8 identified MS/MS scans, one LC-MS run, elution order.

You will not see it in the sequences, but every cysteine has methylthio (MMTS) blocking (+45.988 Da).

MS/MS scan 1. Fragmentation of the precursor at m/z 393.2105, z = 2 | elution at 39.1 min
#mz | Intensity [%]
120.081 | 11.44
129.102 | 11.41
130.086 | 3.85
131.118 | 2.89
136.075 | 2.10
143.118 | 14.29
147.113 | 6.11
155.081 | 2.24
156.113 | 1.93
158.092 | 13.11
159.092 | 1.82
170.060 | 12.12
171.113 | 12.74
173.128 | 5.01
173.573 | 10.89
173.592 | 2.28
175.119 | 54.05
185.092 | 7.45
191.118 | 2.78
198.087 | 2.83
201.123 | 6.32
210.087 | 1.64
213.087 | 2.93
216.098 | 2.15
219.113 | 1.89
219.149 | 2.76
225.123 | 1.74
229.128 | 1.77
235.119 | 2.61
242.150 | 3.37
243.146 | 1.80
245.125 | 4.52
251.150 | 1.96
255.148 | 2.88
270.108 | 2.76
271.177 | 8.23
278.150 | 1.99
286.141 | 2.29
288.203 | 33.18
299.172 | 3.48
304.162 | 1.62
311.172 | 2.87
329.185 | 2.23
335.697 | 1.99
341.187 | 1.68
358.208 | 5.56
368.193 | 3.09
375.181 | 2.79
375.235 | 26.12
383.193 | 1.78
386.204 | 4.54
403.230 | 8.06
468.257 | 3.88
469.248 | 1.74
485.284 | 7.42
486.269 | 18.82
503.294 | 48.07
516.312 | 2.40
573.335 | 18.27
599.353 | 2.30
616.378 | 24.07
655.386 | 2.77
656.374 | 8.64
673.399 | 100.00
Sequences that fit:
1. DPGLDLR 0.99
Peak labels: y1 at 175.119, y2 at 288.203, y3 at 403.230, y4 at 516.312, y5 at 573.335, y6++ at 335.697, b2 at 213.087, b3 at 270.108, b4 at 383.193, y1-NH3 at 158.092, y2-NH3 at 271.177, y3-NH3 at 386.204, a2 at 185.092, internal GLD at 286.141

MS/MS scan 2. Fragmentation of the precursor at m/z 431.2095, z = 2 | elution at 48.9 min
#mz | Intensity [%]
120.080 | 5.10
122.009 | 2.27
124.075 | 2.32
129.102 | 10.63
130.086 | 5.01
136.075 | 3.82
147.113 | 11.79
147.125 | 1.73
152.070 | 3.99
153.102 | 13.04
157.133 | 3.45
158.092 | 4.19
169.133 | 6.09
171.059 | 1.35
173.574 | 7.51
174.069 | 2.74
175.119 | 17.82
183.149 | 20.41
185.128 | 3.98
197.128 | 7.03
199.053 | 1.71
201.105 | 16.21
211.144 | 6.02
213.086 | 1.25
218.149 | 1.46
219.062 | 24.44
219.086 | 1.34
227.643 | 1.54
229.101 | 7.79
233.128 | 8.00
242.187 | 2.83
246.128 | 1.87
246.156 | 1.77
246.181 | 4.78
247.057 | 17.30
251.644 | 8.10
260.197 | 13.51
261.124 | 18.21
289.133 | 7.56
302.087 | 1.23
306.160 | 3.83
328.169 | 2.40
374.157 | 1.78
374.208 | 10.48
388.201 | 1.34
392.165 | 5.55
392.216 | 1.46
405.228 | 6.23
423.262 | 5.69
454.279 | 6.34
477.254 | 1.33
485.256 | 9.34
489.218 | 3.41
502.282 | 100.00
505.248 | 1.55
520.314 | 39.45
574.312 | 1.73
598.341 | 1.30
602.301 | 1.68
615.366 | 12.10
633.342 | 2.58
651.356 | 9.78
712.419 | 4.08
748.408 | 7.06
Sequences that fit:
1. CPIPVMR 0.99
Peak labels: y1 at 175.119, y2 at 306.160, y3 at 405.228, y4 at 502.282, y4++ at 251.644, y5 at 615.366, y6 at 712.419, b2 at 247.057, y1-NH3 at 158.092, y2-NH3 at 289.133, y3-NH3 at 388.201, y4-NH3 at 485.256, y5-NH3 at 598.341, a1 at 122.009, a2 at 219.062, internal PV-CO at 169.133, internal PI-CO at 183.149, internal PV at 197.128, internal PI at 211.144, internal PVM at 328.169

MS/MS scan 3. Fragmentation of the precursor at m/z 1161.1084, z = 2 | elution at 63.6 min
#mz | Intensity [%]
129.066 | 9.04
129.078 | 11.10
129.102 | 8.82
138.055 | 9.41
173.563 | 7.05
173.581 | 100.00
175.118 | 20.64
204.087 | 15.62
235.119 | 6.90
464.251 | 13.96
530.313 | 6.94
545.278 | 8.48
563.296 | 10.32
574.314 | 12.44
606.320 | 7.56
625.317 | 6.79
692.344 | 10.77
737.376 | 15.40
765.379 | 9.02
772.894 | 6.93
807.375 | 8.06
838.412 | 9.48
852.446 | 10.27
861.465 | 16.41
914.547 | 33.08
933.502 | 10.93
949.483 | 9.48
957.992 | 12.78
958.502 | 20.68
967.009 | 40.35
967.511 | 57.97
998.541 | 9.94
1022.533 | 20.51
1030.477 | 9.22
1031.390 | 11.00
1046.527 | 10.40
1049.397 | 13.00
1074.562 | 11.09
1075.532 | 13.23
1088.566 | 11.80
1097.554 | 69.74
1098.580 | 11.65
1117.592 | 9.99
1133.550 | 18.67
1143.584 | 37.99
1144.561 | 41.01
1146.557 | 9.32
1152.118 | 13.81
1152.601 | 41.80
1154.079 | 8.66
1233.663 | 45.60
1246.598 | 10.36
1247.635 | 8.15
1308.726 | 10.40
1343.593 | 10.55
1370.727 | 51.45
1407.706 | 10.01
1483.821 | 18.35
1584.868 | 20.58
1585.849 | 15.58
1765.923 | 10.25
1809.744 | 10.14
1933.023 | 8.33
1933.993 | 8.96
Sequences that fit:
1. LFQPNHTIHGFDLASINIQR 0.90
Peak labels: y1 at 175.118, y4 at 530.313, y8 at 914.547, y11 at 1233.663, y12 at 1370.727, y13 at 1483.821, y14 at 1584.868, y15++ at 861.465, y17 at 1933.023, y17++ at 967.009, b6 at 737.376, b7 at 838.412, b9 at 1088.566, b12 at 1407.706, y15-H2O++ at 852.446, y17-H2O++ at 957.992, y17-NH3++ at 958.502, y18-NH3++ at 1022.533, b8-H2O at 933.502, precursor-H2O++ at 1152.118, precursor-NH3++ at 1152.601, internal PNHTI at 563.296, y17++ 13C at 967.511

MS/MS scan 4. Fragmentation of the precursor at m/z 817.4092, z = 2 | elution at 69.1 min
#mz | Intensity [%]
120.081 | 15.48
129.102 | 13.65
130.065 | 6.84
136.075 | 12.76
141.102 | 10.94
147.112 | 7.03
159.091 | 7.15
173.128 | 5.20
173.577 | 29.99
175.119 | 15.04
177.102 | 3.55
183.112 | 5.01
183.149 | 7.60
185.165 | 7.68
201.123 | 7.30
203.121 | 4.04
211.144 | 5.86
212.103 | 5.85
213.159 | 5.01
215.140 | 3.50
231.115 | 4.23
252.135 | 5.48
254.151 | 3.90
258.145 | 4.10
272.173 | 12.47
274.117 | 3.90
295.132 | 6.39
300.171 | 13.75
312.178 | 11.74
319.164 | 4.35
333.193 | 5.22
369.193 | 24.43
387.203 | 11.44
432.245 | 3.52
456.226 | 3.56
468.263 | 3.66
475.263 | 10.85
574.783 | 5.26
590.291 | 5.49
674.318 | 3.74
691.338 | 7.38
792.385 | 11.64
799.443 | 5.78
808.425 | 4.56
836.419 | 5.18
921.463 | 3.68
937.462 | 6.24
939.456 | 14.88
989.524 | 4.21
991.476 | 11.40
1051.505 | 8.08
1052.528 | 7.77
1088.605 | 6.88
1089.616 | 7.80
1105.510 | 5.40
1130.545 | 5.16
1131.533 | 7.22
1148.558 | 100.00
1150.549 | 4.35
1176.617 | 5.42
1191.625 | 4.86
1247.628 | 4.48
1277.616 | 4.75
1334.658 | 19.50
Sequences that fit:
1. IWSVPNTSCVQVVR 0.99
Peak labels: y1 at 175.119, y7 at 836.419, y8 at 937.462, y9 at 1051.505, y10 at 1148.558, y10++ at 574.783, y11 at 1247.628, y12 at 1334.658, b2 at 300.171, b3 at 387.203, y10-H2O at 1130.545, y10-NH3 at 1131.533, b3-H2O at 369.193, b4-H2O at 468.263, a2 at 272.173, internal PN at 212.103, internal WS at 274.117, imm(W) at 159.091

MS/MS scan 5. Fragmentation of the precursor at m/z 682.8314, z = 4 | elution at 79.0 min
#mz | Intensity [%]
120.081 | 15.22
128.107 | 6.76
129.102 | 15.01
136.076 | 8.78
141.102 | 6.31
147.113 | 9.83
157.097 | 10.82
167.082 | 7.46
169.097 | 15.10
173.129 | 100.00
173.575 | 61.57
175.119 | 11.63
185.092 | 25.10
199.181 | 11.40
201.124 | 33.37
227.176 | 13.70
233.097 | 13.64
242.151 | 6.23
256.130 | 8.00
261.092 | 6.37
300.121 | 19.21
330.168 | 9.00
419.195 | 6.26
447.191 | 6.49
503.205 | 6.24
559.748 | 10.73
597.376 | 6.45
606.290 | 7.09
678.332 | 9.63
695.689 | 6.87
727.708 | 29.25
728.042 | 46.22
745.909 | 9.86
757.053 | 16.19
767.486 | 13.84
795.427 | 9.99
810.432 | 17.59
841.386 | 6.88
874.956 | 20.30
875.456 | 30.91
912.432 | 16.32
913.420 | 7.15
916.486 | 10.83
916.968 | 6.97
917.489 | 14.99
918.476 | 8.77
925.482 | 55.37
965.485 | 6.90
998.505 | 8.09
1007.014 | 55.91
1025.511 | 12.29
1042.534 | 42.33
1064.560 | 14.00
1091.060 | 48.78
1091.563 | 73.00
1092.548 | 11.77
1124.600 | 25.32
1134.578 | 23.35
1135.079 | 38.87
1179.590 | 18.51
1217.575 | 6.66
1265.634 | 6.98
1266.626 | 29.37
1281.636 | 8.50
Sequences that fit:
1. TVEMSPAYTEEELKRFEEELAAR 0.99
Peak labels: y1 at 175.119, y12++ at 745.909, y13++ at 810.432, y14++ at 874.956, y15++ at 925.482, y16++ at 1007.014, y17++ at 1042.534, y18++ at 1091.060, y18+++ at 727.708, y19++ at 1134.578, b2 at 201.124, b3 at 330.168, y15-H2O++ at 916.486, y15-NH3++ at 916.968, y16-NH3++ at 998.505, a2 at 173.129, precursor-H2O++++ at 678.332, internal EM-CO at 233.097, internal SPA at 256.130, internal EM at 261.092, internal SPAY at 419.195, imm(F) at 120.081, imm(Y) at 136.076, y18+++ 13C at 728.042, y14++ 13C at 875.456, y18++ 13C at 1091.563, y19++ 13C at 1135.079

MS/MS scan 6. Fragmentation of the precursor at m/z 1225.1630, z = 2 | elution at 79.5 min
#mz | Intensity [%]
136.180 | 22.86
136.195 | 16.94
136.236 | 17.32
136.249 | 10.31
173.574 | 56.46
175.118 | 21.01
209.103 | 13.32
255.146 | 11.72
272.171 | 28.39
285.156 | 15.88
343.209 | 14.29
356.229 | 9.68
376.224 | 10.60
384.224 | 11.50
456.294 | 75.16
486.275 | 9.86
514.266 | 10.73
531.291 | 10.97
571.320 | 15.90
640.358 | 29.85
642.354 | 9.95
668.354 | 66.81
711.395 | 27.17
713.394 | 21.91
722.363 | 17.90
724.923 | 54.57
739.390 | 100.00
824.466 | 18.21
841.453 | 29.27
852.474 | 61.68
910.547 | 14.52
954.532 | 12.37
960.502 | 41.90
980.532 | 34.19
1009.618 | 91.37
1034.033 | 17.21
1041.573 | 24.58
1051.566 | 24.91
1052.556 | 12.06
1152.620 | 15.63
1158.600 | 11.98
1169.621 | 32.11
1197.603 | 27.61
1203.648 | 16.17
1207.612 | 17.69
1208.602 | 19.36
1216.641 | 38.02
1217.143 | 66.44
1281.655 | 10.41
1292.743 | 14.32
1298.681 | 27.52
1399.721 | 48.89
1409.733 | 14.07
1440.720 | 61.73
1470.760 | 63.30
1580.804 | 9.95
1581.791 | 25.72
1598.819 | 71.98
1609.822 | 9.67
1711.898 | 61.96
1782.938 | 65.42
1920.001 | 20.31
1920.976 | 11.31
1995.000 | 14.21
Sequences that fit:
1. VIYYVFTDRPADVPQVILGAGR 0.90
Peak labels: y1 at 175.118, y9 at 910.547, y10 at 1009.618, y13 at 1292.743, y14++ at 724.923, b3 at 376.224, b12 at 1440.720

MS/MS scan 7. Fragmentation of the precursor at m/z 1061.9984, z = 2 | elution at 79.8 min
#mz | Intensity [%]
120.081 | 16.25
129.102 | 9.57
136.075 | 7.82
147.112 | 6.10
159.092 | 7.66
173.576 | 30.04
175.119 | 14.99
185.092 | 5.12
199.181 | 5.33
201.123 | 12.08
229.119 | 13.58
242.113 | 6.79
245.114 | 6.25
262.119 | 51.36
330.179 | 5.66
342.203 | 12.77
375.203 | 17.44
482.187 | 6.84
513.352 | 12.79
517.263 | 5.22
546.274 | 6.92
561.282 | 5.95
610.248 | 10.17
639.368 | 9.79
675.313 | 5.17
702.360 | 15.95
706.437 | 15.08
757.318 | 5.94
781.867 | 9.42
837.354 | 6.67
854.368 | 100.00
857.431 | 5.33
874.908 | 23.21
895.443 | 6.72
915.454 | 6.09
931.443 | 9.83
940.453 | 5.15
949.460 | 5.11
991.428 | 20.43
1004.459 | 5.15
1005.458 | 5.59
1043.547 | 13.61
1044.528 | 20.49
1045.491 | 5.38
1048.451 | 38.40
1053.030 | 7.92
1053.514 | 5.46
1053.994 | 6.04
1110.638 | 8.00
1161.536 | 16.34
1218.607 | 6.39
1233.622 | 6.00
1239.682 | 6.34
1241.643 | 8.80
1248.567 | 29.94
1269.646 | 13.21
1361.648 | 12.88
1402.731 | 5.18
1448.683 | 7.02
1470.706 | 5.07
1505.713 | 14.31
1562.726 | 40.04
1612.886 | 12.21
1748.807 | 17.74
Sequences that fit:
1. FNIWGGSLSLGHPFGATGCR 0.99
Peak labels: y1 at 175.119, y4 at 482.187, y6 at 610.248, y7 at 757.318, y8 at 854.368, y9 at 991.428, y10 at 1048.451, y11 at 1161.536, y12 at 1248.567, y13 at 1361.648, y14 at 1448.683, y15 at 1505.713, y16 at 1562.726, y16++ at 781.867, y17 at 1748.807, y17++ at 874.908, y18++ at 931.443, b2 at 262.119, b3 at 375.203, b4 at 561.282, b12 at 1269.646, y8-NH3 at 837.354, b8-H2O at 857.431, a12 at 1241.643, internal SL at 201.123, imm(F) at 120.081, imm(W) at 159.092

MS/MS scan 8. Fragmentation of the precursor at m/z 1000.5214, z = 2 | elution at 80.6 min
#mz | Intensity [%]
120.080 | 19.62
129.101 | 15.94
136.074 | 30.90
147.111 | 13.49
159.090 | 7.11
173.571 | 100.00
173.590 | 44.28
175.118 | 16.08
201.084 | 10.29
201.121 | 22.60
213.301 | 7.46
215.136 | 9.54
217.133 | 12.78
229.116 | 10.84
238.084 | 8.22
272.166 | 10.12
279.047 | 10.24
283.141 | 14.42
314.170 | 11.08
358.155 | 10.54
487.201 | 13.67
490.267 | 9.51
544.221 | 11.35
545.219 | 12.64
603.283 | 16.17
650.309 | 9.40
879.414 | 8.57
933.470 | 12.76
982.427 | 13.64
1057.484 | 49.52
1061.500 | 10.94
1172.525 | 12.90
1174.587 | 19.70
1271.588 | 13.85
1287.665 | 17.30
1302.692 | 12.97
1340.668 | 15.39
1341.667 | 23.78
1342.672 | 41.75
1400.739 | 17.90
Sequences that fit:
1. LEDEILLLEEKLEEER 0.90
Peak labels: y1 at 175.118, y8 at 1061.500, y9 at 1174.587, y10 at 1287.665, y11 at 1400.739, b3 at 358.155, b4 at 487.201, y4-H2O at 544.221, y4-NH3 at 545.219, a2 at 215.136

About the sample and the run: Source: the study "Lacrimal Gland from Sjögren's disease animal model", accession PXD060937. Sampled organism(s): Mus musculus. Conditions of this sample: material: lacrimal gland; strain: BALB/c; health: healthy control; time: 38 weeks of age; extract: urea lysate, S-Trap tryptic digest. Digestion protease: trypsin. The instrument in this experiment was Orbitrap Fusion ETD; ions were fragmented by HCD.